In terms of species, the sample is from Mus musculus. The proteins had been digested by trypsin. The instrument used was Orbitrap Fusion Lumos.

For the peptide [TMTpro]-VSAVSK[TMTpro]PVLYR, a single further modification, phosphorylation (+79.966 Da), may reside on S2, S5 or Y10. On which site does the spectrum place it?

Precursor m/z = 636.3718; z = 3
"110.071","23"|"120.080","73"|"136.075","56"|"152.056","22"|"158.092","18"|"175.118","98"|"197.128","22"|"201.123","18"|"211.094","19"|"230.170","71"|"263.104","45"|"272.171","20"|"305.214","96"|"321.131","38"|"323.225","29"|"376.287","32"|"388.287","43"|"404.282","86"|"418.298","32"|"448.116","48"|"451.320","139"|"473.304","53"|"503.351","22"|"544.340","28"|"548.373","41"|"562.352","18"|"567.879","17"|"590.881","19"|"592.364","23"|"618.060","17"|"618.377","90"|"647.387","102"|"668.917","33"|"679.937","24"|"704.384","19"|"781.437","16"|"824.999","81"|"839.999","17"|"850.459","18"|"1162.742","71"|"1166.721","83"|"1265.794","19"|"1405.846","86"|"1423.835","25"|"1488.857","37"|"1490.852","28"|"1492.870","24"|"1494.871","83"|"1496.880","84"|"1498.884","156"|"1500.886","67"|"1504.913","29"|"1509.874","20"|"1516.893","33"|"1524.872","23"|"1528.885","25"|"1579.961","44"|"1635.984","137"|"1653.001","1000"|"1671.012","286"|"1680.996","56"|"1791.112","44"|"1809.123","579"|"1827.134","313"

The site is S2, that is, [TMTpro]-VS[Phospho]AVSK[TMTpro]PVLYR. On the basis of y9(2+) at 668.917, y7 at 1166.721 and y8 at 1265.794, the site that fits is S2, not S5. Putting the modification on S2 matches y5 at 647.387, y9(2+) at 668.917 and y7 at 1166.721; putting it on Y10 does not.

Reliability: 99%
Ion assignments:
175.118 y1
647.387 y5
1166.721 y7
1265.794 y8
668.917 y9(2+)
404.282 b1
158.092 y1-17
1405.846 y10-98
473.304 b2-98
544.340 b3-98
1162.742 b6-98
679.937 b8-98(2+)
376.287 a1
136.075 immonium Y
305.214 cleaved tag